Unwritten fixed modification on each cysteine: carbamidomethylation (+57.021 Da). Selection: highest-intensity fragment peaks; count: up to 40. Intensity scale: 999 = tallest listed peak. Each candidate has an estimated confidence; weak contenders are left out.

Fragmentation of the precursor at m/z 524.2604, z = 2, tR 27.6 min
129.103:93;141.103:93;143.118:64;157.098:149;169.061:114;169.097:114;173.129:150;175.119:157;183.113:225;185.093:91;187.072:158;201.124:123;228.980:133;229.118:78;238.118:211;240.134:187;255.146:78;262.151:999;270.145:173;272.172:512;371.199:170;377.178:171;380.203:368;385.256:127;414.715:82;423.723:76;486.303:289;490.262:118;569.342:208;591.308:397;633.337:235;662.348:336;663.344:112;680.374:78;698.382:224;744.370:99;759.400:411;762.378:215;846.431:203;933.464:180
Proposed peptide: EGVEM(+15.99)TLPR
Conf.: 0.99
Mods: oxidation on M5 | Formula: C43H74N12O16S | Calculated monoisotopic mass: 1046.5066 Da | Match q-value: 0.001
Peaks accounted for: y1 at 175.12 | y2 at 272.17 | y3 at 385.26 | y4 at 486.30 | y5 at 633.34 | y6 at 762.38 | b2 at 187.07 | y2-NH3 at 255.15 | y5-CH4SO at 569.34 | y6-CH4SO at 698.38 | y6-H2O at 744.37 | b2-H2O at 169.06

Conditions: The sample: organism: Metallosphaera javensis; material: whole cells; treatment: none (host monoculture). The protease here was trypsin. Acquisition: HCD on Orbitrap Exploris 480.